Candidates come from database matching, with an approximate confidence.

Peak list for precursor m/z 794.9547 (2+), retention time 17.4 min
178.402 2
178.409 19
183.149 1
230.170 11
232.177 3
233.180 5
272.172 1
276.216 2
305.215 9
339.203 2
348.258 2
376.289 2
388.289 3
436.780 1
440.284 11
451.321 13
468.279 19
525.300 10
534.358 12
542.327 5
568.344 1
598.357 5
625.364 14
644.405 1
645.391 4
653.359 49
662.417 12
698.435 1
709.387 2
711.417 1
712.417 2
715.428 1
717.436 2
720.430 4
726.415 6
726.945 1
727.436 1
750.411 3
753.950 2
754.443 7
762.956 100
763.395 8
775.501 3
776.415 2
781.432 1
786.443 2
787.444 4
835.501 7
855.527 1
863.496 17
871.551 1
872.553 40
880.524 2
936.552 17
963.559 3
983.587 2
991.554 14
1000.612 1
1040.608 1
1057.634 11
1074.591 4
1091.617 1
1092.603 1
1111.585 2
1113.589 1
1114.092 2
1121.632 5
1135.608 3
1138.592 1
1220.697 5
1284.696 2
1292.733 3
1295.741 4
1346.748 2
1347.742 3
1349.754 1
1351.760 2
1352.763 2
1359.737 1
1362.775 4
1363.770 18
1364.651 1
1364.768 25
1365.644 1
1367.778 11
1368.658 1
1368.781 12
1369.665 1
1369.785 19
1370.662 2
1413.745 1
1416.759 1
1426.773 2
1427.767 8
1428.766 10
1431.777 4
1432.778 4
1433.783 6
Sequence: [+304.2071]-YGQPIQM[+15.9949]K[+304.2071] - 0.99
Modifications: a TMTpro tag on the N-terminus, oxidation on M7 and a TMTpro tag on K8 | Theoretical neutral mass: 1587.8940 Da | Matched intensity: 59% | Bond coverage: 7 of 7 | From protein: Heat shock 70 kDa protein 4L (HSPA4L, O95757) | Location: 684-691 | Protein's organism: Homo sapiens | Neutral mass: 1587.895 Da | Residues whose order the peaks leave open: none
Labelled peaks: precursor-CH4SO^2 = 762.956; b3 = 653.359; y5-CH4SO = 872.553; b1 = 468.279; b5 = 863.496; y5 = 936.552; a3 = 625.364; b6 = 991.554; y1 = 451.321; y2-CH4SO = 534.358; y3-CH4SO = 662.417; y7-CH4SO = 1057.634; a1 = 440.284; b2 = 525.300; whole tag = 305.215; a5 = 835.501; y3 = 726.415; y2 = 598.357; y7 = 1121.632; b7-CH4SO = 1074.591; a6 = 963.559; b4 = 750.411; y4-CH4SO = 775.501; internal QPI = 339.203; precursor-NH3^2 = 786.443; y3-NH3 = 709.387; b7 = 1138.592; y6-CH4SO = 1000.612

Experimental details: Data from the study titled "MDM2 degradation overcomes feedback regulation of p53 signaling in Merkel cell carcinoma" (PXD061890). Organism(s): Homo sapiens. Digestion: trypsin. MS instrument: Orbitrap Fusion Lumos | fragmentation: HCD.